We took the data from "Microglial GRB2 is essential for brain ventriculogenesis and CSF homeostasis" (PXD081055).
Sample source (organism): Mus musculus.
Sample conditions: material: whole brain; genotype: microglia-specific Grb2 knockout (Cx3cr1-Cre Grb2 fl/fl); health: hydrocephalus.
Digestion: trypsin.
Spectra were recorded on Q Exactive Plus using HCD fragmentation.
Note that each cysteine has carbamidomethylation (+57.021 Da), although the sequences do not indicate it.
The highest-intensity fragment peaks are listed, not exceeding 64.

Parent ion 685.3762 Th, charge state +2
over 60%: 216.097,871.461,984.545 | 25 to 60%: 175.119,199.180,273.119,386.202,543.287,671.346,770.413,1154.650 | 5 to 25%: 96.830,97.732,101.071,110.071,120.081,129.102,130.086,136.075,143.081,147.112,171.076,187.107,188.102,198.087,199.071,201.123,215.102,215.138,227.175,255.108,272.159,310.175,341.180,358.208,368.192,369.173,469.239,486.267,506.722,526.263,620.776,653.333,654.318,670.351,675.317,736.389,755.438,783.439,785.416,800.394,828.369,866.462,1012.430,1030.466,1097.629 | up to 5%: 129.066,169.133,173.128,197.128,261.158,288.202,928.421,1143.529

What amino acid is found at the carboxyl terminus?
The residue is arginine (R).

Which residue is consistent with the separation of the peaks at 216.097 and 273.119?
The interval measures 57.022 and matches glycine (G), residue mass 57.021.

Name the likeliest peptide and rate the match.
NTGLITVQGPVDR 99%

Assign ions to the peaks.
175.12 (y1), 486.27 (y4), 543.29 (y5), 671.35 (y6), 770.41 (y7), 871.46 (y8), 984.55 (y9), 1097.63 (y10), 1154.65 (y11), 216.10 (b2), 273.12 (b3), 386.20 (b4), 469.24 (y4-NH3), 526.26 (y5-NH3), 653.33 (y6-H2O), 654.32 (y6-NH3), 198.09 (b2-H2O), 199.07 (b2-NH3), 255.11 (b3-H2O), 368.19 (b4-H2O), 369.17 (b4-NH3), 188.10 (a2), 358.21 (a4), 169.13 (internal PV-CO), 173.13 (internal TV-CO), 187.11 (internal VD-CO), 197.13 (internal PV), 199.18 (internal LI-CO), 201.12 (internal TV), 215.10 (internal VD), 215.14 (internal IT), 227.18 (internal LI), 272.16 (internal TGL), 101.07 (Q immonium)

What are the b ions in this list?
b2, b3 and b4.

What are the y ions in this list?
y1, y4, y5, y6, y7, y8, y9, y10 and y11.